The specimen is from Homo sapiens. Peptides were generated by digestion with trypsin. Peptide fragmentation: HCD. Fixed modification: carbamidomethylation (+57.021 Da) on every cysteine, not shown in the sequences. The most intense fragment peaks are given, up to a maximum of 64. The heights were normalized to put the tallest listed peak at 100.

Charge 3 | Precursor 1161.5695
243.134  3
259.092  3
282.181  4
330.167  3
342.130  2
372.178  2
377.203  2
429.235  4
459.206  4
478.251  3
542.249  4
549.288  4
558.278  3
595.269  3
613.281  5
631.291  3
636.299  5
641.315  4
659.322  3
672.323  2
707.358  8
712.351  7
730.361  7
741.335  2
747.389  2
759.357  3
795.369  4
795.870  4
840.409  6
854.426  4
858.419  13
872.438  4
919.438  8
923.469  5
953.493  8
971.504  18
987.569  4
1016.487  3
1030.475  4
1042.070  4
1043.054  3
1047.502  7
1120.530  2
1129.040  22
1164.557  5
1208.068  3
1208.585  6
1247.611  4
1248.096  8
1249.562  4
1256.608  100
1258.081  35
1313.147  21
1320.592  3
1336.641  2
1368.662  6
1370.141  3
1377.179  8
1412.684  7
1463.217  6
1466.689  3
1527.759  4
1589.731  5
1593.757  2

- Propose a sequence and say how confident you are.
  VSLEETAQLPSAPQGSRAAPTAASDQPDSAATTEK
Confidence: high

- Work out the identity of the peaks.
  y26++ at 1256.608, y23++ at 1129.040, y27++ at 1313.147, b9 at 971.504, b8 at 858.419, y7 at 707.358, y9 at 919.438, b9-H2O at 953.493, y28++ at 1377.179, y26-NH3++ at 1248.096, y10 at 1047.502, b7-H2O at 712.351, y29++ at 1412.684, b7 at 730.361, y30++ at 1463.217, y28-NH3++ at 1368.662, b8-H2O at 840.409, y24++ at 1164.557, y16 at 1589.731, y12 at 1249.562, b6-H2O at 641.315, b3-H2O at 282.181, y16++ 13C at 795.870, internal SLEE at 459.206, y10-NH3 at 1030.475, b4 at 429.235, y5 at 549.288, y16++ at 795.369, y21++ at 1016.487, internal SLE at 330.167, y4 at 478.251, y25++ at 1208.068, b5 at 558.278, b6 at 659.322, y13 at 1320.592, internal EE at 259.092, internal LE at 243.134, y3 at 377.203, internal LEE at 372.178, y23-NH3++ at 1120.530

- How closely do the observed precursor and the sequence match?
  theoretical_mz=1161.5676; error=+1.7 ppm.

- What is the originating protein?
  Partner of Y14 and mago (PYM1, Q9BRP8), residues 116 to 150.

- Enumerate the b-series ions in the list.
  b4, b5, b6, b7, b8 and b9.